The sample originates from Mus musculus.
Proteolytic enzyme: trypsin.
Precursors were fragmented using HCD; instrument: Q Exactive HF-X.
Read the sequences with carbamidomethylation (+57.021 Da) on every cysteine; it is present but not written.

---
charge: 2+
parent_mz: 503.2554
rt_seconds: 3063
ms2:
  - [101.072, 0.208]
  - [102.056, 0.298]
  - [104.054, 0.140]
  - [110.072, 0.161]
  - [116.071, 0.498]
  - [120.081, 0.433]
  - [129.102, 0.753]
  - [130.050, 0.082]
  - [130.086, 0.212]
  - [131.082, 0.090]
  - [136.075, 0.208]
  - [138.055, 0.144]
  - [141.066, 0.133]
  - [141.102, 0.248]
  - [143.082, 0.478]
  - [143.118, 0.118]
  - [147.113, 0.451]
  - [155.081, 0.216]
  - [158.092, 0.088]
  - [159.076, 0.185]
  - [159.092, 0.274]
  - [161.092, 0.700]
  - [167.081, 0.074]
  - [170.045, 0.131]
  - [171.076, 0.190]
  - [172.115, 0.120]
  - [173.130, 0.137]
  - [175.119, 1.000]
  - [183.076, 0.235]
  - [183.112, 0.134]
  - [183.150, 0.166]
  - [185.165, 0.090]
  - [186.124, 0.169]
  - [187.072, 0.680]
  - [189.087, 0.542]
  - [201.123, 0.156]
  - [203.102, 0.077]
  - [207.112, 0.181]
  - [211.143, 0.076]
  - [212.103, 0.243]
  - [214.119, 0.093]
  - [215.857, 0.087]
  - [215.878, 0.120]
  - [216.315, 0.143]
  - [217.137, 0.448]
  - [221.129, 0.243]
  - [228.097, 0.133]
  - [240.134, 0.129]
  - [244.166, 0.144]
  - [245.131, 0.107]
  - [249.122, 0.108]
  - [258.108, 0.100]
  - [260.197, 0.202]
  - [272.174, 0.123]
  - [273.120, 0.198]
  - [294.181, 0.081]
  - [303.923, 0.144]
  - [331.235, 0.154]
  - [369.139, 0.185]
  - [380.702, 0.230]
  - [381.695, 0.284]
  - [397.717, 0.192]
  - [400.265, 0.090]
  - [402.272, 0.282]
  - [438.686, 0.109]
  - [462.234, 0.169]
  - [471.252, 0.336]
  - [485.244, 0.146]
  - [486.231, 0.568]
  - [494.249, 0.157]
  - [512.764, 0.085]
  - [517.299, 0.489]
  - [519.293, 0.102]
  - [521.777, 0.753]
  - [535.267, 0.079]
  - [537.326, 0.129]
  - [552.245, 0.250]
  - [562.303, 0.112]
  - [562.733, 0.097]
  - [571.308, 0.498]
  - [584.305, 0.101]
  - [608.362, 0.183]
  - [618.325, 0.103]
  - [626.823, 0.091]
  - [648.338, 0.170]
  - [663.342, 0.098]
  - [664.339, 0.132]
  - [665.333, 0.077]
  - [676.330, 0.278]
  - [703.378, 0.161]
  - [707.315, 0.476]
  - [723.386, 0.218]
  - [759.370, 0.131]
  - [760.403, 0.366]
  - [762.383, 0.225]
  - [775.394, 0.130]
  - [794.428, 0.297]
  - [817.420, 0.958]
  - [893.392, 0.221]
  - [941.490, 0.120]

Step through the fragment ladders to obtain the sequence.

Neutral precursor mass: 1004.496 Da, from m/z 503.2554 at charge 2+.

y series, read from the C-terminus, starting from water plus a proton (19.018):
y1 147.113: +128.095 = K
y2 260.197: +113.084 = L/I
y3 331.235: +71.038 = A
y4 402.272: +71.037 = A
y5 517.299: +115.027 = tentatively D
y6 703.378: +186.079 = W
y7 760.403: +57.025 = G
y8 817.420: +57.017 = G
Subtracting the last y ion from MH+: 188.08 = possibly S + T (order not shown)

Result: <188.08>GGW<115.027>AALK, incomplete where a mass is shown. L = Leu or Ile.

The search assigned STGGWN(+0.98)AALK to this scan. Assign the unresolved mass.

188.08 Da is ST, whose residues add up to 188.080.
115.027 Da is N(+0.98), whose residues add up to 115.027.
Peptide mass: 1004.493 Da (calculated).

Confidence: 99%
Labelled peaks: y1-18 129.10, y1-17 130.09, y1 147.11, immonium W 159.09, a2 161.09, b2-18 171.08, b2 189.09, b3-18 228.10, internal N(+0.98)AA 258.11, y2 260.20, y3 331.24, y7^2 380.70, y4 402.27, p-18^2 494.25, y5 517.30, y6 703.38, y7 760.40, y8 817.42